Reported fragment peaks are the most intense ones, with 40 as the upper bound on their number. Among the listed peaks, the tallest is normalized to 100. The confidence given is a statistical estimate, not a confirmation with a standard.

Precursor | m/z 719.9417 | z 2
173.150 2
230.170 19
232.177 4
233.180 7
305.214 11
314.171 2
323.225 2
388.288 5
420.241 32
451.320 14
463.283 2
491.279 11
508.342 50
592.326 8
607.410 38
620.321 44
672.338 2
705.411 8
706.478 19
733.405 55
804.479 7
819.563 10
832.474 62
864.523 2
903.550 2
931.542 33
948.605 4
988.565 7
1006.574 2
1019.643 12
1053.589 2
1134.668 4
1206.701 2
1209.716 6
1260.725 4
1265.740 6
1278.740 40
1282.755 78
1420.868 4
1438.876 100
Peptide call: [+304.2071]-DAELVVGK[+304.2071] (almost certain, 99%)
Mods: a TMTpro tag on the N-terminus and a TMTpro tag on K8
Intensity explained: 74%
Backbone bonds with an ion: 7 of 7
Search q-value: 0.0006
Organism: Python bivittatus
Observed mass: 1437.869 Da
Order not shown by the fragments: none
Identified fragments:
| m/z | ion |
|---|---|
| 451.32 | y1 |
| 508.34 | y2 |
| 607.41 | y3 |
| 706.48 | y4 |
| 819.56 | y5 |
| 948.61 | y6 |
| 1019.64 | y7 |
| 420.24 | b1 |
| 491.28 | b2 |
| 620.32 | b3 |
| 733.41 | b4 |
| 832.47 | b5 |
| 931.54 | b6 |
| 988.57 | b7 |
| 463.28 | a2 |
| 592.33 | a3 |
| 705.41 | a4 |
| 804.48 | a5 |
| 903.55 | a6 |
| 1438.88 | precursor |
| 314.17 | AEL internal |
| 305.21 | whole tag |

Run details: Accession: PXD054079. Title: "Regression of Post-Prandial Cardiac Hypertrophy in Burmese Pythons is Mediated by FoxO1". The sample material stems from Python bivittatus. Sample conditions: material: heart ventricle tissue; mixed: pooled feeding timepoints (TMT multiplex). The digesting enzyme was trypsin. Measured on Q Exactive HF-X. Multiply charged fragments may be listed at their singly charged m/z, since the data were charge-deconvoluted.